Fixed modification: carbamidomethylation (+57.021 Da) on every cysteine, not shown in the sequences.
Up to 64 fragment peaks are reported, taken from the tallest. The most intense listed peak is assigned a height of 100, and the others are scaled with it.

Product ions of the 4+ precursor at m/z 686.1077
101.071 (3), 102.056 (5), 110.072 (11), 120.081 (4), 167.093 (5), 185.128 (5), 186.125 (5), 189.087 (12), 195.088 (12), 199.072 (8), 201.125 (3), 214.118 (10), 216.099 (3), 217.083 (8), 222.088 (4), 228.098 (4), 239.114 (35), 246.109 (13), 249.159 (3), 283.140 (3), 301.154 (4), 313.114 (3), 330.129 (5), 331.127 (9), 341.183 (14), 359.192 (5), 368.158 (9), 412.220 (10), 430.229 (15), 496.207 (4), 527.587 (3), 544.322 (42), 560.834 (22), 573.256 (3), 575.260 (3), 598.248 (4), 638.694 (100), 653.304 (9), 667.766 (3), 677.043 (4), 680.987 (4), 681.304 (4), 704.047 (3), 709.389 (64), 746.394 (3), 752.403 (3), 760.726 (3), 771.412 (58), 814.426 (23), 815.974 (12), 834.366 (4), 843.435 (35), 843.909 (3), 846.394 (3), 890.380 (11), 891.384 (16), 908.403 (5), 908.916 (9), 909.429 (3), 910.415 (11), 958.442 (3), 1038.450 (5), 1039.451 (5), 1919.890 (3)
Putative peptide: GGVSEGEPDPADPKREPLPSRPLNAR 90%
Chemical formula: C116H189N37O40; Calculated monoisotopic mass: 2740.3893 Da; Mass error: +4.5 ppm; Source protein: REST corepressor 2 (RCOR2, Q8IZ40); Species: Homo sapiens; Precursor neutral mass: 2740.402 Da; Stretches of unproven order: G1-V3, P10-D12, P13-E16, P17-R26
Peak annotations:
101.071 3 ?
102.056 5 E immonium
110.072 11 ?
120.081 4 ?
167.093 5 ?
185.128 5 ?
186.125 5 a3+
189.087 12 int SE-CO
195.088 12 ?
199.072 8 int SE-H2O
201.125 3 ?
214.118 10 b3+
216.099 3 ?
217.083 8 int SE
222.088 4 ?
228.098 4 ?
239.114 35 ?
246.109 13 ?
249.159 3 ?
283.140 3 b4-H2O+
301.154 4 b4+
313.114 3 ?
330.129 5 ?
331.127 9 ?
341.183 14 int DPK
359.192 5 ?
368.158 9 ?
412.220 10 int ADPK
430.229 15 ?
496.207 4 int PDPAD
527.587 3 ?
544.322 42 y14+++
560.834 22 y10++
573.256 3 ?
575.260 3 ?
598.248 4 b7-H2O+
638.694 100 y17+++
653.304 9 ?
667.766 3 ?
677.043 4 y18+++
680.987 4 ?
681.304 4 ?
704.047 3 ?
709.389 64 y19+++
746.394 3 ?
752.403 3 y20+++
760.726 3 ?
771.412 58 y21+++
814.426 23 y22+++
815.974 12 y14++
834.366 4 ?
843.435 35 y23+++
843.909 3 ?
846.394 3 ?
890.380 11 ?
891.384 16 ?
908.403 5 ?
908.916 9 ?
909.429 3 ?
910.415 11 ?
958.442 3 ?
1038.450 5 ?
1039.451 5 ?
1919.890 3 ?

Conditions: Derived from Homo sapiens. Recorded for this sample: material: cultured cells; method: SILAC triplex (light, medium, heavy), Q Exactive HCD DDA; mixed cell types: embryonic stem cells, embryonic stem cell-derived MSC, bone marrow-derived MSC; extract: chromatin-bound protein fraction; fraction: 3. The protein sample was treated with trypsin for digestion. Dissociation method: HCD.